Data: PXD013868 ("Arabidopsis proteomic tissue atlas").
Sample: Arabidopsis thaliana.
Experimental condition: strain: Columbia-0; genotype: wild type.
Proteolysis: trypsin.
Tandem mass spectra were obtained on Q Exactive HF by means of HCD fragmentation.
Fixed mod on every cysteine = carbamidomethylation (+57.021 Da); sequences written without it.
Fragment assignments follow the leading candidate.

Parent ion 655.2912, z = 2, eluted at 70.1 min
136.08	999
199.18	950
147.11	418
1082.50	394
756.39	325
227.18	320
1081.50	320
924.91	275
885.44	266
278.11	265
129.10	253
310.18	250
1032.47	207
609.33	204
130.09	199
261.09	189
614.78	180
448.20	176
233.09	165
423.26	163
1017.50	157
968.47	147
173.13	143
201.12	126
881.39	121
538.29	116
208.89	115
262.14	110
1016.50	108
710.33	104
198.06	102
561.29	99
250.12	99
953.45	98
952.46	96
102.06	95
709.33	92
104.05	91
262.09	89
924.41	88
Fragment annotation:
- y1, 147.11
- y2, 310.18
- y3, 423.26
- y4, 538.29
- y5, 609.33
- y6, 756.39
- y7, 885.44
- y8, 1032.47
- b2, 278.11
- y1-18, 129.10
- y1-17, 130.09
- y8-64, 968.47
- b2-17, 261.09
- a2, 250.12
- int NM(+15.99), 262.09
- imm E, 102.06
- imm M, 104.05
- imm Y, 136.08
Candidate peptides:
1) YNM(+15.99)EFADLYK - 0.99
Mass error: -1.4 ppm
Share of listed intensity explained: 50%
Backbone bonds with an ion: 8 of 9
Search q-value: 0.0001
Measured neutral mass: 1308.568 Da